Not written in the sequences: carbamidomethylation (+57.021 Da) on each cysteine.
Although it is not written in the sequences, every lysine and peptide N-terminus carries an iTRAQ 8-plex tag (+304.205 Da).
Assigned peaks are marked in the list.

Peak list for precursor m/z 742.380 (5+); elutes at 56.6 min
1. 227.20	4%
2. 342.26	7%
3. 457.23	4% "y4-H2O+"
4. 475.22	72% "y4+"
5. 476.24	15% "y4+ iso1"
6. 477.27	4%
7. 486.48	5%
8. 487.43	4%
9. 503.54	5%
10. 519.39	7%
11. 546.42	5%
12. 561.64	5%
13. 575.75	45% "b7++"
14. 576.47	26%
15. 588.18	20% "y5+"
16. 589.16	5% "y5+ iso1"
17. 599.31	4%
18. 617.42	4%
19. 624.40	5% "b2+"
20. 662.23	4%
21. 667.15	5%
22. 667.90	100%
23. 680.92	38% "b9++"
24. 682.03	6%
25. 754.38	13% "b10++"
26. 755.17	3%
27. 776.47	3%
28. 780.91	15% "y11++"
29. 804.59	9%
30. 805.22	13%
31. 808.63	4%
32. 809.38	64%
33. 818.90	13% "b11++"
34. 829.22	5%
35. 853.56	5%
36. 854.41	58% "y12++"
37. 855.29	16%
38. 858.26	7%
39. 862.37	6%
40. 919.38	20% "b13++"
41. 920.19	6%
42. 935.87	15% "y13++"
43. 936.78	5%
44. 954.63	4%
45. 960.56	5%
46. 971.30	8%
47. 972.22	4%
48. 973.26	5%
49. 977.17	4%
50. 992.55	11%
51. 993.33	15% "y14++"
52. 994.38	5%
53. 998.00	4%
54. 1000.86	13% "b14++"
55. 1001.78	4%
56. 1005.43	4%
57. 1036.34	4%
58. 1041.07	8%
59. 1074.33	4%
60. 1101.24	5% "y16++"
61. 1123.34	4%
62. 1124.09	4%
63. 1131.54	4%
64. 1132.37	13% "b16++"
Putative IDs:
* YRELNGLPIM[+15.9949]ESNYFDPSKIQLPEDD, confident, 99%
Modified residues: oxidation on M10; Bond coverage: 12 of 25; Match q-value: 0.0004; Observed mass: 3706.864 Da; Stretches of unproven order: Y1-R2, E3-L7, P8-I9, P17-Q21, P23-D26

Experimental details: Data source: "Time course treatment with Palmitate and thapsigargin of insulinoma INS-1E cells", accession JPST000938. Sampled organism(s): Rattus rattus. Conditions of this sample: material: INS-1E insulinoma cells; strain: INS-1E. Cleaved with trypsin. Fragmentation: CID; instrument: LTQ Orbitrap Velos. The fragment scans are low resolution (about ±0.5 m/z).